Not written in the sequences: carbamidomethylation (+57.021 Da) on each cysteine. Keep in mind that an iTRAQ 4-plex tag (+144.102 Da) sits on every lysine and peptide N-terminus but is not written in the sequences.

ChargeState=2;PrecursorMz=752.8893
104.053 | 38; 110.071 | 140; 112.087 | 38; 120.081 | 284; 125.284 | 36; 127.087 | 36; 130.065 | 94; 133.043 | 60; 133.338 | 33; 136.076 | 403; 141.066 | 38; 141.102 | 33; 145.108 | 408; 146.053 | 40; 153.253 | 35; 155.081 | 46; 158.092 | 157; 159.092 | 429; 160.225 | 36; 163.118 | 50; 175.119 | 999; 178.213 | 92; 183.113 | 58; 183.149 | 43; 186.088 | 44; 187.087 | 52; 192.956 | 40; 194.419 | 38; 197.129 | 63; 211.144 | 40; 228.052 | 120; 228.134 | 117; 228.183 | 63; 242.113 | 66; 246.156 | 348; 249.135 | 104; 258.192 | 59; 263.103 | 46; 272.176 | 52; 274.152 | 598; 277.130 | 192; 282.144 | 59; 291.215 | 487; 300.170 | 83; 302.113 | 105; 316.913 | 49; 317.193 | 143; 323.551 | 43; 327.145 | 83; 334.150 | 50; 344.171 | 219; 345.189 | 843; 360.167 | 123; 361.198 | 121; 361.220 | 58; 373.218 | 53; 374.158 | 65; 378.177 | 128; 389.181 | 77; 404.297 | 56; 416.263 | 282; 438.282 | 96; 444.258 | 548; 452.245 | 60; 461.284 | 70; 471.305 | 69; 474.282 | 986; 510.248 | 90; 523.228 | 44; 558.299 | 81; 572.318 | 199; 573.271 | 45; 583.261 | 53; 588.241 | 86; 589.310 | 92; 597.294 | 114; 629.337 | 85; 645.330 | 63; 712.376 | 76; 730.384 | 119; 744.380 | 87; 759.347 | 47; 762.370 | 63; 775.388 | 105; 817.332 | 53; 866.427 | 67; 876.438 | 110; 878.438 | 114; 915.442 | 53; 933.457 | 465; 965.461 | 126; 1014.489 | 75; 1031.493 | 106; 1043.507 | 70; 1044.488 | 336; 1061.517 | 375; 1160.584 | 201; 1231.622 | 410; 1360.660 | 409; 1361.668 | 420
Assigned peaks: 175.119 = y1, 361.198 = y2, 474.282 = y3, 589.310 = y4, 775.388 = y5, 876.438 = y6, 933.457 = y7, 1061.517 = y8, 1160.584 = y9, 1231.622 = y10, 274.152 = b1, 345.189 = b2, 444.258 = b3, 572.318 = b4, 629.337 = b5, 730.384 = b6, 1031.493 = b8, 158.092 = y1-NH3, 344.171 = y2-NH3, 915.442 = y7-H2O, 1043.507 = y8-H2O, 1044.488 = y8-NH3, 712.376 = b6-H2O, 246.156 = a1, 317.193 = a2, 416.263 = a3, 744.380 = prec-NH3++, 186.088 = internal QG, 228.134 = internal VQ, 272.176 = internal LW-CO, 300.170 = internal LW, 302.113 = internal WD, 112.087 = Imm-R-NH3, 159.092 = Imm-W, 145.108 = intact tag
Ranked matches:
1. EAVQGTWDLWR, 0.99
Theoretical neutral mass: 1503.7592 Da; Bonds covered: 10 of 10; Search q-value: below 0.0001; Species: Mus musculus; Measured neutral mass: 1503.764 Da; Order not fixed by the main ion series: none

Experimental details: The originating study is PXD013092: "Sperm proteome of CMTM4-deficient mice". Species: Mus musculus. Proteolytic enzyme: trypsin. Run on Q Exactive.